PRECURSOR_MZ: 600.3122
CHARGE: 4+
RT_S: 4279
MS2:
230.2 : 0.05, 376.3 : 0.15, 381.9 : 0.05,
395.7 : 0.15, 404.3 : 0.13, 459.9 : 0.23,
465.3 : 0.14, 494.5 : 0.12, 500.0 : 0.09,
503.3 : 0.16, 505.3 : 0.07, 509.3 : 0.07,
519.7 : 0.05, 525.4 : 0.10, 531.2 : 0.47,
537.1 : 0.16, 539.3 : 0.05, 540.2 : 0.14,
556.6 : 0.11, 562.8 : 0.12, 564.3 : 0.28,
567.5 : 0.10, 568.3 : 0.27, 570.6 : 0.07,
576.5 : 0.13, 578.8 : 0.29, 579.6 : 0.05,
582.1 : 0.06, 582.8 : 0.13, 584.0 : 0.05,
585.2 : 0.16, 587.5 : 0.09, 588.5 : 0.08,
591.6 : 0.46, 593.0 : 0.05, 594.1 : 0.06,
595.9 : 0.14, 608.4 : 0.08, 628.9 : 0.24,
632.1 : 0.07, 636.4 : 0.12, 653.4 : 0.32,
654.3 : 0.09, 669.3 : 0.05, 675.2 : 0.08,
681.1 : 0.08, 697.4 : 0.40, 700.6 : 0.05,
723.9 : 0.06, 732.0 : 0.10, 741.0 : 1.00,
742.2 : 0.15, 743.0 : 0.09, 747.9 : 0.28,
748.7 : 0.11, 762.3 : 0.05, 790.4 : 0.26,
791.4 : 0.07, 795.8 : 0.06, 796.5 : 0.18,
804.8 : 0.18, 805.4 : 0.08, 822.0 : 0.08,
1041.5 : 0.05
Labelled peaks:
y1	376.3
y2	505.3
y6++	500.0
y7++	564.3
y8++	628.9
y9++	697.4
y9+++	465.3
y10++	741.0
y11++	804.8
y11+++	537.1
y12+++	582.8
b2	540.2
b3	653.4
b4	790.4
b4++	395.7
b5++	459.9
b6++	503.3
b8++	636.4
y10-H2O++	732.0
y10+++ or b6-H2O++	494.5
b7-H2O++ or b11+++	562.8
prec-H2O++++	595.9
b3 13C	654.3
b4 13C	791.4
Leading candidate: [TMT6plex]-YFLHQSHEEREHAEK[TMT6plex] (prob. 99%)
Calculated mass: 2397.2231 Da
Mass error: -1.4 ppm
Bond coverage: 10 of 14
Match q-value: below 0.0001
Precursor neutral mass: 2397.220 Da
Order not shown by the fragments: Y1-F2, R10-A13

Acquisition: Taxonomy: Rattus norvegicus. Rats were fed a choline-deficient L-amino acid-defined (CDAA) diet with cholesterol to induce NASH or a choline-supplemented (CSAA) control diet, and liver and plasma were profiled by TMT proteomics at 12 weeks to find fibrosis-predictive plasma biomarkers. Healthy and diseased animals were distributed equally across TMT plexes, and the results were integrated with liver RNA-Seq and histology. Sample conditions: strain: Han Wistar (RjHan:WI); time: 12 weeks on diet; diet: CDAA and CSAA animals mixed in one TMT plex. Protease for the digest: trypsin. The instrument was Orbitrap Fusion Lumos, and the fragmentation method was CID. Fragment tolerance: 0.5 m/z.